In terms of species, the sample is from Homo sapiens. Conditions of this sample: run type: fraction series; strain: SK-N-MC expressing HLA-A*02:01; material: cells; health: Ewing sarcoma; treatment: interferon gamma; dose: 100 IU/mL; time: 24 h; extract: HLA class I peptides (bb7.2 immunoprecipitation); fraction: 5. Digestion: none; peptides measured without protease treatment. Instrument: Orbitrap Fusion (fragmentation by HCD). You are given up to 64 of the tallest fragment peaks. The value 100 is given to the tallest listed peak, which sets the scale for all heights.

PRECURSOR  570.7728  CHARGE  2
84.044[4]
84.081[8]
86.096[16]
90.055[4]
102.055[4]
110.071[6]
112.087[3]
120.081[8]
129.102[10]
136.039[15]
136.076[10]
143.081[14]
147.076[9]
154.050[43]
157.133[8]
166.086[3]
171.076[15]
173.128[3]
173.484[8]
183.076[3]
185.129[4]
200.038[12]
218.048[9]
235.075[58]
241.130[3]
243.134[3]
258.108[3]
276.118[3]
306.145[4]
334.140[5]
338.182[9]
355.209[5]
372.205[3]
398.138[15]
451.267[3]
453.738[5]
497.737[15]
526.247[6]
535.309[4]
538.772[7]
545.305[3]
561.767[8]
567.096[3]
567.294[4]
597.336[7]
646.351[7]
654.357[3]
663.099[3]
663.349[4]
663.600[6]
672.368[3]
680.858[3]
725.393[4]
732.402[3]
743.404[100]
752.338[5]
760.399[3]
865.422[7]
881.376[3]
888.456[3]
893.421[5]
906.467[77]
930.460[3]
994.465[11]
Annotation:
- Imm-E-H2O, 84.044
- Imm-L/I, 86.096
- y1, 90.055
- Imm-E, 102.055
- Imm-R-NH3, 112.087
- Imm-Y, 136.076
- y2, 147.076
- b2-CH4SO, 171.076
- b2, 235.075
- int(IE), 243.134
- y3-H2O, 258.108
- y3, 276.118
- b3-CH4SO, 334.140
- int(PTR), 355.209
- y7^2+, 372.205
- b3, 398.138
- y8^2+, 453.738
- b8^2+, 497.737
- b9^2+, 526.247
- precursor-CH4SO^2+, 538.772
- y5, 545.305
- precursor-H2O^2+, 561.767
- int(PTRIE), 597.336
- y6, 646.351
- int(PTRIEG), 654.357
- y7-H2O, 725.393
- y7, 743.404
- b6, 752.338
- b7, 865.422
- y8-H2O, 888.456
- y8, 906.467
- b8, 994.465
Proposed peptides:
1. SM[Oxidation]YPTRIEGA | 99%
Theoretical neutral mass: 1139.5281 Da | Error: +2.6 ppm | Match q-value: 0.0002 | From protein: CXXC-type zinc finger protein 1 (CXXC1, Q9P0U4) | Residues whose order the peaks leave open: S1-M2